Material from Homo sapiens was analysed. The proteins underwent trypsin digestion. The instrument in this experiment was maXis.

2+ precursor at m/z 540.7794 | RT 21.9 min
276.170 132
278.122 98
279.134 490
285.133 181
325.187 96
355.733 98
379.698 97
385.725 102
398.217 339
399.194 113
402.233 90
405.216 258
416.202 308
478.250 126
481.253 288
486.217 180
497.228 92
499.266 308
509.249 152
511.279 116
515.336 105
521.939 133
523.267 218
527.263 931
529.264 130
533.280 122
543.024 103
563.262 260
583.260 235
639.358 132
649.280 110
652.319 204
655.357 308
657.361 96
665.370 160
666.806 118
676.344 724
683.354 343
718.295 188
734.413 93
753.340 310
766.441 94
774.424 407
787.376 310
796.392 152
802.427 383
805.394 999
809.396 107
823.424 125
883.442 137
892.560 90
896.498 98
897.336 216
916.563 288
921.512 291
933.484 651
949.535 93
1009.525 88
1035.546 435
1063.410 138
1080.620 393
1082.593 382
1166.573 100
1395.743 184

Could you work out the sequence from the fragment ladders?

Precursor (2+) at m/z 540.7794: neutral mass 1079.544 Da.

y ions read from the C-terminal end; the starting point is water plus a proton (19.018):
y2 279.134: +260.116 = tentatively L/I + M(+15.99), or P + Y, order unknown
y4 563.262: +284.128 = tentatively F + H, order unknown
y5 676.344: +113.082 = L/I
y6 805.394: +129.050 = E
y7 933.484: +128.090 = K
From the last y ion up to MH+: 147.07 = F

Reading the b ions from the N-terminus, with a proton (1.007) as the start:
b2 276.170: +275.163 = tentatively F + K, order unknown
b3 405.216: +129.046 = E
b5 665.370: +260.154 = tentatively F + L/I, order unknown
b6 802.427: +137.057 = H
Delta mass, final b ion to full peptide (MH+ minus water): 260.11 = tentatively L/I + M(+15.99), or P + Y, order unknown

b 665.370 plus y 563.262 differs from the neutral mass plus two protons by 147.07 = F

Partial sequence: FKELFH[gap 260.116]. Mass does not tell L from I, so L stands for either.

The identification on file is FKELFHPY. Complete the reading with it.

PY accounts for the 260.116 gap (calc. 260.116).
Total: 1079.544 Da calculated, 1079.544 Da from the precursor.

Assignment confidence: 0.99
Marked peaks: 276.170 (b2), 279.134 (y2), 398.217 (internal LFH), 405.216 (b3), 527.263 (internal ELFH), 563.262 (y4), 665.370 (b5), 676.344 (y5), 787.376 (y6-H2O), 802.427 (b6), 805.394 (y6), 933.484 (y7)